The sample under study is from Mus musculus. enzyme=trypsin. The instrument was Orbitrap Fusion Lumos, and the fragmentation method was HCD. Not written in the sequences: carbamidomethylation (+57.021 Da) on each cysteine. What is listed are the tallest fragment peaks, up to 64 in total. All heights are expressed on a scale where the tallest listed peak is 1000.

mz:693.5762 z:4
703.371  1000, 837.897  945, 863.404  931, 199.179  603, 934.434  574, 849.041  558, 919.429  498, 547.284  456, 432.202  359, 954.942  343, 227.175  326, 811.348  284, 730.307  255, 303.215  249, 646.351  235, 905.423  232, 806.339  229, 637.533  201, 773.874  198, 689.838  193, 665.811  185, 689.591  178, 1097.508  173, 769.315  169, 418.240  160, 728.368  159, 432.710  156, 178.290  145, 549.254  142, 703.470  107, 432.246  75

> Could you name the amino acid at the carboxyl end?
Lysine, symbol K.

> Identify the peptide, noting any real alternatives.
LIIKDCRLEDECEYACGVEDRK - 0.99

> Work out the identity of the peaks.
703.371 y6+
837.897 b13++
863.404 y7+
199.179 a2+
934.434 y8+
849.041 y20+++
919.429 b14++
547.284 y4+
432.202 y7++
954.942 b15++
227.175 b2+
811.348 y19+++
730.307 y17+++
303.215 y2+
646.351 y5+
1097.508 y9+
418.240 y3+
549.254 y9++

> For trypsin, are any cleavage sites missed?
Yes, 3: after K4, R7 and R21.

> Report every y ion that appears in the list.
y2, y3, y4, y5, y6, y7, y8, y9, y17, y19 and y20.

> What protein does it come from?
Titin (Ttn, A2ASS6), residues 14668 to 14689.